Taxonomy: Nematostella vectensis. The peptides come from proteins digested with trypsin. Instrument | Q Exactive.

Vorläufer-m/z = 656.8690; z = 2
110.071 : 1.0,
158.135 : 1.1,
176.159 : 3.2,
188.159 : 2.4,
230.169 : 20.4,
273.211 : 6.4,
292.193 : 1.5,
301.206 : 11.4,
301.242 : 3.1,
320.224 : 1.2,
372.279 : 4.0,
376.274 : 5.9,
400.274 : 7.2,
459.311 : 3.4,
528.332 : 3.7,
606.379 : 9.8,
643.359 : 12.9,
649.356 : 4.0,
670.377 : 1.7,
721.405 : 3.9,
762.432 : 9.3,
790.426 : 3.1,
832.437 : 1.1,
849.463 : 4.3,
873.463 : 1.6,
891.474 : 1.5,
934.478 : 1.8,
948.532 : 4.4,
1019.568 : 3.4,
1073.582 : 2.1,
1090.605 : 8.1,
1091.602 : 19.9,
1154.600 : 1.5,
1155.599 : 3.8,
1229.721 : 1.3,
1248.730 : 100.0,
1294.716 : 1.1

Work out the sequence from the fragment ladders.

Precursor (2+) at m/z 656.8690: neutral mass 1311.723 Da.

b series, N-terminal end first, starting from the mass of a proton (1.007):
b1 301.206: +300.199 = A with the terminal +229.16
b2 400.274: +99.068 = V
b3 528.332: +128.058 = Q
b4 643.359: +115.027 = D
b5 790.426: +147.067 = F
Subtracting water and the last b ion from MH+: 504.29 = maybe K(+229.16) + M(+15.99); order not shown

What the steps support is [TMT6plex]-AVQDF<504.29>; they leave the rest open.

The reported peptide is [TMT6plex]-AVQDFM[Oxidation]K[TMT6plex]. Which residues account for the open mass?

M[Oxidation]K[TMT6plex] weighs 504.293, for the gap of 504.29.
The whole peptide comes to 1311.726 Da, against 1311.723 measured.

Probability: 0.99
Marked peaks: cleaved tag 230.169, a1 273.211, b1 301.206, a2 372.279, y1 376.274, b2 400.274, y2-CH4SO 459.311, b3 528.332, y3-CH4SO 606.379, b4 643.359, y3 670.377, y4-CH4SO 721.405, a5 762.432, b5 790.426, y5-CH4SO 849.463, b6-CH4SO 873.463, y6-CH4SO 948.532